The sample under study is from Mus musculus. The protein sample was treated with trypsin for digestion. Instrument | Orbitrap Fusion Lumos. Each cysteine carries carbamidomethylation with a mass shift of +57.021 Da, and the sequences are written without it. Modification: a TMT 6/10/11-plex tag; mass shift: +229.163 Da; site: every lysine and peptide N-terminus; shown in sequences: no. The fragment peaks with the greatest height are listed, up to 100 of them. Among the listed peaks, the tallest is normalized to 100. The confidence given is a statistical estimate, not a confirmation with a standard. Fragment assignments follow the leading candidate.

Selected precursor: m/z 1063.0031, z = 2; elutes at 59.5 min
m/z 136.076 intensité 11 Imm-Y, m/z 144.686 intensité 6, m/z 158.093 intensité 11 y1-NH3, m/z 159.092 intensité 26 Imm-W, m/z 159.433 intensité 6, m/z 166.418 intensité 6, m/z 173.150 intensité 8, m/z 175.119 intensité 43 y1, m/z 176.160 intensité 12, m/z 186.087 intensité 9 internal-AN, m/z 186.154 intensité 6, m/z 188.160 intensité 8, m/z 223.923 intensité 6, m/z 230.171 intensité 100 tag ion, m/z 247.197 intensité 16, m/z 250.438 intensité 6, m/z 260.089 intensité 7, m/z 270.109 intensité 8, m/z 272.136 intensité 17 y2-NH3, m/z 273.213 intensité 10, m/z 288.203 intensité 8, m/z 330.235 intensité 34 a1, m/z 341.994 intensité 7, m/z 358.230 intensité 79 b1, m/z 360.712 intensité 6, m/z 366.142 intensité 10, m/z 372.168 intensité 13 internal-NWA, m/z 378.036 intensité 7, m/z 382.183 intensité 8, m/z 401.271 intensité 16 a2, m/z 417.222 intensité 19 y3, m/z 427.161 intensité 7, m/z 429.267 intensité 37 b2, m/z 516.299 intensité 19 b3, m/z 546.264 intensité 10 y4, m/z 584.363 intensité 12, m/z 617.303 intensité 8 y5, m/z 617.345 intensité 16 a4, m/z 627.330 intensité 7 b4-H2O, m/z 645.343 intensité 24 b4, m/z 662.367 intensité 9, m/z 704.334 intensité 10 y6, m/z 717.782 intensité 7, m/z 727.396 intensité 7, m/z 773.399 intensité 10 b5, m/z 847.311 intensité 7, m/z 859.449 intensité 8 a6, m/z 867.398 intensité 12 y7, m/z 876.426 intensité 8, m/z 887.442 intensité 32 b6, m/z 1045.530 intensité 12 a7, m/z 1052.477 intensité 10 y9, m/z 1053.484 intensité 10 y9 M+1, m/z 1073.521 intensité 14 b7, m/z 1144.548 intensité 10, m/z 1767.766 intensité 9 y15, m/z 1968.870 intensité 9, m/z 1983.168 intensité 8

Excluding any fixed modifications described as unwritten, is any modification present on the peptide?
No reportable modification.

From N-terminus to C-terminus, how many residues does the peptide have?
Its length is 16 residues.

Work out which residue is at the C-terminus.
R, arginine.

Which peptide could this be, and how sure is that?
QASEQNWANYSAEQNR
Confidence: 99%

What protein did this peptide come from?
Gap junction alpha-1 protein (Gja1, P23242), residues 304 to 319.

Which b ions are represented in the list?
b1, b2, b3, b4, b5, b6 and b7.

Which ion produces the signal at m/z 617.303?
m/z: 617.303 | Ion: y5 | Description: the last 5 residues (AEQNR), charge 1+

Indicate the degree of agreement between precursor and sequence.
Referenced to the computed m/z of 1062.9985, the error is +4.4 ppm.